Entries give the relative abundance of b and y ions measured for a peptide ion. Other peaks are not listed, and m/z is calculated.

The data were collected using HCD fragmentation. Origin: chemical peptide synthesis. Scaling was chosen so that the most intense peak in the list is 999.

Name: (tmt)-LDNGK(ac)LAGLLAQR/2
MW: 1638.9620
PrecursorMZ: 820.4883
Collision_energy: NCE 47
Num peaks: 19
175.119 529 y1
303.178 60 y2
343.254 400 b1
374.215 100 y3
458.281 999 b2
487.299 50 y4
572.324 40 b3
600.383 50 y5
629.346 70 b4
657.404 90 y6
728.441 70 y7
799.451 250 b5
841.525 50 y8
912.535 60 b6
983.572 60 b7
1040.594 120 b8
1068.652 40 y10
1182.695 230 y11
1297.722 70 y12

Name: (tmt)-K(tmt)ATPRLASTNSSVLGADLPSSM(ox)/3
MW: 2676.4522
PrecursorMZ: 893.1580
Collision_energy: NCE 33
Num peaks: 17
166.053 140 y1
253.085 260 y2
340.117 70 y3
437.170 719 y4
550.254 50 y5
587.428 70 b1
658.465 10 b2
749.959 20 b10²⁺
793.475 30 b11²⁺
836.991 200 b12²⁺
886.525 290 b13²⁺
943.067 160 b14²⁺
971.578 130 b15²⁺
1007.096 90 b16²⁺
1064.610 999 b17²⁺
1121.152 220 b18²⁺
1213.194 20 b20²⁺

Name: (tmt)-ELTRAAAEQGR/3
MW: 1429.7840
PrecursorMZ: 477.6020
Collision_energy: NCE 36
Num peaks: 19
175.119 825 y1
232.140 130 y2
359.213 348 b1
360.199 652 y3
365.226 478 b4²⁺
400.745 130 b5²⁺
436.264 87 b6²⁺
471.782 348 b7²⁺
472.297 565 b2
480.254 87 y9²⁺
489.242 348 y4
536.303 999 b8²⁺
536.797 869 y10²⁺
560.279 695 y5
573.345 261 b3
600.333 391 b9²⁺
628.843 565 b10²⁺
631.316 608 y6
702.353 565 y7

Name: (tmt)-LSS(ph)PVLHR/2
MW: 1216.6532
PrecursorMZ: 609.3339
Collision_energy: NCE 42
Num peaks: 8
175.119 999 y1
312.178 210 y2
343.254 360 b1
425.262 140 y3
430.286 150 b2
524.330 20 y4
621.383 370 y5
793.406 20 b5

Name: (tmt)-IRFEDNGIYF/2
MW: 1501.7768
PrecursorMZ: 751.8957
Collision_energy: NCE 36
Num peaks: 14
166.086 160 y1
329.150 320 y2
343.254 280 b1
445.750 999 b5²⁺
499.355 70 b2
502.772 210 b6²⁺
531.282 839 b7²⁺
587.825 290 b8²⁺
669.356 90 b9²⁺
775.466 110 b4
890.493 460 b5
1004.536 100 b6
1061.558 719 b7
1174.642 240 b8

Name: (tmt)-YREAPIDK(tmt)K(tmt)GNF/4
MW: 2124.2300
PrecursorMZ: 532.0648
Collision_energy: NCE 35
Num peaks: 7
275.171 333 b2²⁺
339.692 666 b3²⁺
375.211 333 b4²⁺
526.337 999 y5²⁺
537.793 999 b7²⁺
583.850 333 y6²⁺
688.919 666 y8²⁺

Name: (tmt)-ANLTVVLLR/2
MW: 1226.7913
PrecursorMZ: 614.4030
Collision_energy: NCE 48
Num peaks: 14
175.119 999 y1
288.203 110 y2
301.207 280 b1
401.287 80 y3
415.250 500 b2
528.334 410 b3
599.424 50 y5
629.382 849 b4
700.472 180 y6
728.450 609 b5
813.556 30 y7
827.519 230 b6
927.599 50 y8
940.603 30 b7

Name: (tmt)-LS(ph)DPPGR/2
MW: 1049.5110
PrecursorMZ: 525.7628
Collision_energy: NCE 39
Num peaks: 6
175.119 70 y1
232.140 10 y2
329.193 30 y3
343.254 40 b1
426.246 999 y4
625.280 80 b3

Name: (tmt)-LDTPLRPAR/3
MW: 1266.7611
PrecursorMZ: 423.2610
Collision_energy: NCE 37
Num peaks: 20
172.108 40 y3²⁺
175.119 380 y1
246.156 40 y2
250.159 20 y4²⁺
306.701 10 y5²⁺
343.209 559 y3
343.254 170 b1
355.227 170 y6²⁺
405.751 909 y7²⁺
458.281 999 b2
463.264 100 y8²⁺
499.310 10 y4
511.813 20 b7²⁺
547.332 60 b8²⁺
559.329 549 b3
656.382 10 b4
709.447 30 y6
769.466 50 b5
810.494 10 y7
925.521 10 y8

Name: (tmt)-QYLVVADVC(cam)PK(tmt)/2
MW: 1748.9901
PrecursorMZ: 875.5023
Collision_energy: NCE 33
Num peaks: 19
358.229 609 b1
376.276 140 y1
473.328 999 y2
521.292 420 b2
633.359 280 y3
634.376 579 b3
732.428 270 y4
733.445 519 b4
832.513 220 b5
847.455 130 y5
903.550 80 b6
918.492 170 y6
1017.560 140 y7
1018.577 260 b7
1116.628 80 y8
1117.646 110 b8
1229.713 30 y9
1277.676 40 b9
1392.776 30 y10

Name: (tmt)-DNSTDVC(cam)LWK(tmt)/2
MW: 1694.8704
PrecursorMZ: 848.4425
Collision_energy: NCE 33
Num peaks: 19
345.197 470 b1
376.276 809 y1
459.240 210 b2
546.272 160 b3
562.355 559 y2
619.326 70 y8²⁺
647.320 100 b4
675.439 190 y3
762.347 999 b5
835.470 310 y4
861.415 270 b6
934.538 320 y5
1021.446 210 b7
1049.565 80 y6
1134.530 190 b8
1150.613 50 y7
1237.645 50 y8
1320.609 70 b9
1351.688 50 y9

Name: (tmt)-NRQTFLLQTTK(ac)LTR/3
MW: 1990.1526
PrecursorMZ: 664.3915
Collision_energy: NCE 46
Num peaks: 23
175.119 999 y1
250.661 290 b2²⁺
276.167 220 y2
314.690 80 b3²⁺
344.213 180 b1
365.214 330 b4²⁺
389.251 210 y3
438.748 549 b5²⁺
495.290 529 b6²⁺
500.314 390 b2
551.832 170 b7²⁺
559.356 240 y4
615.861 320 b8²⁺
660.404 280 y5
666.385 120 b9²⁺
729.421 130 b4
761.452 460 y6
876.489 190 b5
889.510 330 y7
989.573 170 b6
1002.594 240 y8
1102.657 70 b7
1115.678 90 y9

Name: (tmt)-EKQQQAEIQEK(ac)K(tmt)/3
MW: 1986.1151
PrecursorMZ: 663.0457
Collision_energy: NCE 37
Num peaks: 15
376.276 999 y1
436.245 140 b5²⁺
471.764 210 b6²⁺
487.308 330 b2
536.285 90 b7²⁺
546.381 539 y2
615.366 230 b3
675.424 509 y3
743.425 210 b4
803.482 519 y4
871.484 230 b5
916.567 400 y5
942.521 100 b6
1071.563 180 b7
1116.646 90 y7